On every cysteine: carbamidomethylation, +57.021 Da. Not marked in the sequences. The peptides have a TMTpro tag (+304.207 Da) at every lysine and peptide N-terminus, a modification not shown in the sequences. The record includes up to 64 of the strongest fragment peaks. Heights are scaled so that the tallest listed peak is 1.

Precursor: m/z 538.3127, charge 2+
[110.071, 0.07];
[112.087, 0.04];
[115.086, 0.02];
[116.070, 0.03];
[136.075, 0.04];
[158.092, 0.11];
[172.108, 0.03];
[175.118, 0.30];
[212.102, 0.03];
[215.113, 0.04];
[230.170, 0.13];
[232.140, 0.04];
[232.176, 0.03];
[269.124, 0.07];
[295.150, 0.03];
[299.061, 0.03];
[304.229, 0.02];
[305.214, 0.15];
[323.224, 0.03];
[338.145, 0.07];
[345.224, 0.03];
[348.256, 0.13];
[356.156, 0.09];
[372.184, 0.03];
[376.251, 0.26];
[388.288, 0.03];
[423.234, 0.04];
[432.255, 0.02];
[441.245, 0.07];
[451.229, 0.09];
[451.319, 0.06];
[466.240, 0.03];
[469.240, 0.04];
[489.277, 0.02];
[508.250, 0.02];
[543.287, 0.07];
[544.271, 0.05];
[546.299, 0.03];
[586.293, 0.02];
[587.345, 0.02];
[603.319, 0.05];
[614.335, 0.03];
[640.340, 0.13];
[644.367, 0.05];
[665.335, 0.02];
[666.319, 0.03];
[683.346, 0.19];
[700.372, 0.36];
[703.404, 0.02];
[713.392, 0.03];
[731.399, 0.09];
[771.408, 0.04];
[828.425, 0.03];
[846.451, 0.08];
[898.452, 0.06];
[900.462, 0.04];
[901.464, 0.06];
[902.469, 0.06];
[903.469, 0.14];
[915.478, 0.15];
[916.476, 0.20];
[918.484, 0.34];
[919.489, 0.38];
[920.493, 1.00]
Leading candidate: APGGGSLGR
Posterior probability: 99%
Other contenders: n/a
Modified residues: only the fixed ones; Molecular formula: C39[13C]7H79N13[15N]2O14; Calculated mass: 1074.6106 Da; Measured neutral mass: 1074.611 Da; Order not fixed by the main ion series: none
Ions assigned:
m/z 112.087: immonium R-NH3
m/z 158.092: y1-NH3
m/z 175.118: y1
m/z 212.102: int(PGG)
m/z 215.113: y2-NH3
m/z 232.140: y2
m/z 269.124: int(PGGG)
m/z 305.214: tag ion
m/z 345.224: y3
m/z 348.256: a1
m/z 356.156: int(PGGGS)
m/z 376.251: b1
m/z 432.255: y4
m/z 469.240: int(PGGGSL)
m/z 489.277: y5
m/z 546.299: y6
m/z 586.293: y7-NH3
m/z 587.345: b4
m/z 603.319: y7
m/z 644.367: b5
m/z 683.346: y8-NH3
m/z 700.372: y8
m/z 703.404: a6
m/z 713.392: b6-H2O
m/z 731.399: b6

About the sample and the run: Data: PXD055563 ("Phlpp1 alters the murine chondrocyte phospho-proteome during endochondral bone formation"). organism=Mus musculus. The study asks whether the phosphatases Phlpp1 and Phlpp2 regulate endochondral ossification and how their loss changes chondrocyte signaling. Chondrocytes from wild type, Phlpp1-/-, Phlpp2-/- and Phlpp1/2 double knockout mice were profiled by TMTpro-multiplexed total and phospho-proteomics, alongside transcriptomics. Conditions of this sample: material: chondrocytes; extract: total protein (unenriched); fraction: 12. For digestion, trypsin was used. What were the spectra measured on? Orbitrap Fusion Lumos.